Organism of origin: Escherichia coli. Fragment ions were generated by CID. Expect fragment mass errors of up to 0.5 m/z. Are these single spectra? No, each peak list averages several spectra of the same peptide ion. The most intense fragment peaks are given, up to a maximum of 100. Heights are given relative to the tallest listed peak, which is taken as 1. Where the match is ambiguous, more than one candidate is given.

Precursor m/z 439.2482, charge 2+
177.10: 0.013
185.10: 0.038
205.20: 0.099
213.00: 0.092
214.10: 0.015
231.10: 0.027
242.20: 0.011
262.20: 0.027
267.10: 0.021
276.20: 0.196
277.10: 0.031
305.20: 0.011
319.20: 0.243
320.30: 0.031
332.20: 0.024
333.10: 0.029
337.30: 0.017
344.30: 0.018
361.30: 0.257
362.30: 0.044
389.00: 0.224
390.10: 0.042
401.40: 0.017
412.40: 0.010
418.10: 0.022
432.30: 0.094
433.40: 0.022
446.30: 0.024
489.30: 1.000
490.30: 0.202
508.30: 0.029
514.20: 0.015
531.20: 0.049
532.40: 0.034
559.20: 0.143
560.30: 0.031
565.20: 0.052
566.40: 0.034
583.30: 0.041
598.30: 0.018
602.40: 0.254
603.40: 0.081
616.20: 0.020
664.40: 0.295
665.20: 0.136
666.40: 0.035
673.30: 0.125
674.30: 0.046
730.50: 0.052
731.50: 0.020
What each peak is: 489.30: y5, 361.30: a4, 602.40: y6, 319.20: y3, 490.30: y5 iso1, 276.20: b3, 673.30: y7, 205.20: b2, 432.30: y4, 603.40: y6 iso1, 730.50: y8, 674.30: y7 iso1, 262.20: y2, 446.30: b5, 433.40: y4 iso1, 731.50: y8 iso1, 177.10: a2
Plausible peptides: {"FGAIGIGSR": 0.99}
Mods: none; Formula: C39H64N12O11; Calculated mass: 876.4818 Da; Explained intensity: 62%; Backbone bonds with an ion: 7 of 8; Residues the ladder does not order: S8-R9